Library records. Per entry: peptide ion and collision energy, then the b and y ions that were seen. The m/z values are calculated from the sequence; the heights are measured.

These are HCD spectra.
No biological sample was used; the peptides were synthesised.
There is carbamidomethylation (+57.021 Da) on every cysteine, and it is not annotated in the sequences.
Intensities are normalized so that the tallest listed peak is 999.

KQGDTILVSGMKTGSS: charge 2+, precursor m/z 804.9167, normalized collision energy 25
257.161 107 b2
351.151 205 y4
429.209 284 b4
479.246 265 y5
530.257 111 b5
643.341 457 b6
667.308 276 y7
680.369 714 b13++
708.879 417 b14++
740.869 237 y15++
752.395 799 b15++
754.340 999 y8
756.425 526 b7
853.408 566 y9
855.493 902 b8
942.525 135 b9
966.492 425 y10
1079.577 170 y11
1130.587 435 b11
1180.624 285 y12
1258.682 145 b12
1352.673 338 y14

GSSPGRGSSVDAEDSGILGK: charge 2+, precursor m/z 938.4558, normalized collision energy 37
147.113 267 y1
204.134 999 y2
317.218 746 y3
430.302 61 y4
487.324 88 y5
542.268 100 b6
574.356 221 y6
594.268 48 b13++
822.913 49 y17++
872.422 117 b10
889.463 117 y9
987.449 635 b11
1058.486 153 b12
1187.529 170 b13
1302.556 365 b14
1446.609 457 b16
1559.693 123 b17

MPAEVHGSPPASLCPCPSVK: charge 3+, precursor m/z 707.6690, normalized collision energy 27
147.113 131 y1
246.181 17 y2
344.178 115 y6++
405.184 31 b8++
424.194 189 y7++
430.266 183 y4
453.711 91 b9++
502.237 31 b10++
524.252 21 y9++
528.249 20 b5
537.755 140 b11++
581.271 157 b12++
590.297 32 y5
608.297 29 y11++
637.814 67 b13++
656.823 472 y12++
665.308 25 b6
687.349 999 y6
717.829 29 b14++
809.361 364 b8
847.380 421 y7
906.414 36 b9
946.953 32 y18++
960.464 122 y8
995.480 141 y19++
1047.496 133 y9
1074.504 89 b11
1118.533 74 y10
1161.536 123 b12
1215.586 144 y11
1274.620 124 b13